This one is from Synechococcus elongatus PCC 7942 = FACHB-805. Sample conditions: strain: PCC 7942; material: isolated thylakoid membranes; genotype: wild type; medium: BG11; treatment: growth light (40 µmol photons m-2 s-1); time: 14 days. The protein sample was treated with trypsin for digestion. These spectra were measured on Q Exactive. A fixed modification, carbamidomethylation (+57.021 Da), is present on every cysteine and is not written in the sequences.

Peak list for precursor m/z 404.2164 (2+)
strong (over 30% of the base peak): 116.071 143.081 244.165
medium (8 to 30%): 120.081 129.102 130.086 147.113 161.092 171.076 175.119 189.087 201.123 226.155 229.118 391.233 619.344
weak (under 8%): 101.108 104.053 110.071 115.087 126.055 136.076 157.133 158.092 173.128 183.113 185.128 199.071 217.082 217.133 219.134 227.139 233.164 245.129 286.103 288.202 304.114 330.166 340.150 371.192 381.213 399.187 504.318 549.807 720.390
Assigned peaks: y1 +K at 147.113 | y2 +P at 244.165 | y3 +F at 391.233 | y4 +I at 504.318 | y5 +D at 619.344 | y6 +T at 720.390 | b2 +ST at 189.087 | b3 +D at 304.114 | y1-H2O at 129.102 | y1-NH3 at 130.086 | y2-H2O at 226.155 | y2-NH3 at 227.139 | b2-H2O at 171.076 | b3-H2O at 286.103 | b4-H2O at 399.187 | a2 at 161.092 | int TD-H2O at 199.071 | int DI-CO at 201.123 | int TD at 217.082 | int FP-CO at 217.133 | int DI at 229.118 | int FP at 245.129 | int TDI at 330.166 | imm K at 101.108 | imm F at 120.081
Peptide candidates:
1. STDIFPK, 0.99
Mods: none | Chemical formula: C37H58N8O12 | Calculated mass: 806.4174 Da | Error: +1.0 ppm | Share of listed intensity explained: 71% | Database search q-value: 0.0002 | Organism: Synechococcus elongatus | Measured neutral mass: 806.418 Da